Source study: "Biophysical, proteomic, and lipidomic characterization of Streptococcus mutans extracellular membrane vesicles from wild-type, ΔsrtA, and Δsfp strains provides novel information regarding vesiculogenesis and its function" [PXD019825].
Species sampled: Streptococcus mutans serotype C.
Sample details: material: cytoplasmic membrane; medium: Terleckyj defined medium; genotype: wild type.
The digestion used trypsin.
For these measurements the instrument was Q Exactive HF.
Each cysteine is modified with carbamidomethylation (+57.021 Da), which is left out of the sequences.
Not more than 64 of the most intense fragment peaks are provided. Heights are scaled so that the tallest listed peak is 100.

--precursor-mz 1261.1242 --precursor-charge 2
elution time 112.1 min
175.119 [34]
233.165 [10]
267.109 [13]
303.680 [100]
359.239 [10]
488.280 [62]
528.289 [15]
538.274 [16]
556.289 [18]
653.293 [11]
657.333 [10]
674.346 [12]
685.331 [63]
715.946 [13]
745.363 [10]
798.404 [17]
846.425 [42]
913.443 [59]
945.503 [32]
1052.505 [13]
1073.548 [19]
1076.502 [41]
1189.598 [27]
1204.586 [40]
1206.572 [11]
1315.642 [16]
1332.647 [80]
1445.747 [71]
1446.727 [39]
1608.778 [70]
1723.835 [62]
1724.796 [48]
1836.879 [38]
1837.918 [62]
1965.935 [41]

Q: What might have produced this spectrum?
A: FLASHELDYIQMQVTAADEALR
Certainty: 99%

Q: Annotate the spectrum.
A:
  175.119 y1
  233.165 a2
  267.109 int. HE
  359.239 y3
  488.280 y4
  528.289 a5
  538.274 b5-H2O
  556.289 b5
  657.333 y6-NH3
  674.346 y6
  685.331 b6
  798.404 b7
  846.425 y8
  913.443 b8
  945.503 y9
  1073.548 y10
  1076.502 b9
  1189.598 b10
  1204.586 y11
  1315.642 y12-NH3
  1332.647 y12
  1445.747 y13
  1608.778 y14
  1723.835 y15
  1965.935 y17